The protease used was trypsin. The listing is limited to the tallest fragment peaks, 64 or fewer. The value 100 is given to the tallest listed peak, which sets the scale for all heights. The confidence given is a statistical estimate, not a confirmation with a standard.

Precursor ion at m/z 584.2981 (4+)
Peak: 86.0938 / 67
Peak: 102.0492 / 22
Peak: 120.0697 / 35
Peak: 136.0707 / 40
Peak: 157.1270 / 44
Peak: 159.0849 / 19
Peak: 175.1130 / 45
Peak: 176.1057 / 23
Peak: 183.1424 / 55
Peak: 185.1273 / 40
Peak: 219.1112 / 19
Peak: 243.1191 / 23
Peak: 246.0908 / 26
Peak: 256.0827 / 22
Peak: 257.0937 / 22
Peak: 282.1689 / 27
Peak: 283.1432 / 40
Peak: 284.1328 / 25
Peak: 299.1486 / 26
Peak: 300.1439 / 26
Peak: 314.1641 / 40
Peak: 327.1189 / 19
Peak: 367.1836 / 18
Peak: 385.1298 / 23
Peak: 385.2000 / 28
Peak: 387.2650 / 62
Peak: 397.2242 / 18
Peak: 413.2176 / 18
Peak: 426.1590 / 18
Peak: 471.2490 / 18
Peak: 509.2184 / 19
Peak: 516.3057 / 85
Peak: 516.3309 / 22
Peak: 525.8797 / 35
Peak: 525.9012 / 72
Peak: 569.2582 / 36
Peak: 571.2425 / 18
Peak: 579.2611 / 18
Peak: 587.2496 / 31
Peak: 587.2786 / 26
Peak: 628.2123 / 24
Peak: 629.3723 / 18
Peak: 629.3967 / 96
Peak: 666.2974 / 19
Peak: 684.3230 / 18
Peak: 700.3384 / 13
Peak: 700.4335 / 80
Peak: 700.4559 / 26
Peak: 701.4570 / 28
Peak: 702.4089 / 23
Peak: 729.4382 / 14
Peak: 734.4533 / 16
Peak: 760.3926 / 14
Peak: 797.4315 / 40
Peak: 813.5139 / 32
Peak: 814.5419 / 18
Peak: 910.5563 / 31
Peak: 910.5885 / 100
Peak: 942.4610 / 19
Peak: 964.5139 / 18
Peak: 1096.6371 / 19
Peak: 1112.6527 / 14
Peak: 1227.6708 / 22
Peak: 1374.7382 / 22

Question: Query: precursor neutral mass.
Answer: That works out to 2333.163 Da: (m/z − 1.00728) × 4.

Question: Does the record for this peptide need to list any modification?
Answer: Yes, deamidation on N3.

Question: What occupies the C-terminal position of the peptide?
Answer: Arginine, R.

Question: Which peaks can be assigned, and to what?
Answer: 86.0938: immonium L/I, 185.1273: b2, 387.2650: y3, 516.3057: y4, 569.2582: b6-H2O, 587.2786: b6, 629.3967: y5, 666.2974: b7-H2O, 684.3230: b7, 700.4335: y6, 760.3926: y13-H2O 2+, 813.5139: y7, 910.5563: y8, 942.4610: b9-H2O, 1112.6527: y10, 1227.6708: y11, 1374.7382: y12

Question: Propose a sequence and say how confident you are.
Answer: ALN[Deamidated]GTEPIYFDDSPLALEVIR
Match probability: 90%

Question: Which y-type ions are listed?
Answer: y3, y4, y5, y6, y7, y8, y10, y11 and y12.

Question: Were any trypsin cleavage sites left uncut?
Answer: None were missed.

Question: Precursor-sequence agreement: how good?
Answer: The deviation from the calculated m/z of 584.3020 is -6.8 ppm.